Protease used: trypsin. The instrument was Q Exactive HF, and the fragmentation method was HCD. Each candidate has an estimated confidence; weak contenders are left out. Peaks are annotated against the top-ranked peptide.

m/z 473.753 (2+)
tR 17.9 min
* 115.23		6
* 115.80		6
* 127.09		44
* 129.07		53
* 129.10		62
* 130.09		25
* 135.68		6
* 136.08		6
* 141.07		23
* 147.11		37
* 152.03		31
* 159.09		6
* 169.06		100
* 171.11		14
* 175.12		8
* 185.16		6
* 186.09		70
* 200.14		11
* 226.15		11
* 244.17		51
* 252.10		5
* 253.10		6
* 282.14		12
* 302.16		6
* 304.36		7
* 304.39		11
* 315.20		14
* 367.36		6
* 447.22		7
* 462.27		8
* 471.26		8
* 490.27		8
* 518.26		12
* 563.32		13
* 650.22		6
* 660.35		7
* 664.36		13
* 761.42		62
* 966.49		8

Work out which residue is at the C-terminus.
K, that is, lysine.

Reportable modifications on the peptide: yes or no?
Nope.

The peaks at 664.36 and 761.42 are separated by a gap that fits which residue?
Difference 97.06, in line with proline (P) (residue mass 97.05).

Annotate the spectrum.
{"169.06": "b2-NH3", "186.09": "b2", "129.10": "y1-H2O", "761.42": "y7", "244.17": "y2", "147.11": "y1", "130.09": "y1-NH3", "315.20": "y3", "664.36": "y6", "563.32": "y5", "518.26": "internal PTTFA", "226.15": "y2-H2O", "462.27": "y4", "447.22": "internal PTTF"}

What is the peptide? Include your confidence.
GQPTTFAPK
Estimated confidence: near certain, 99%

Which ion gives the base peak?
The ion observed at m/z 169.06 is b2-NH3. It represents the first 2 residues (GQ), charge 1+ after loss of ammonia.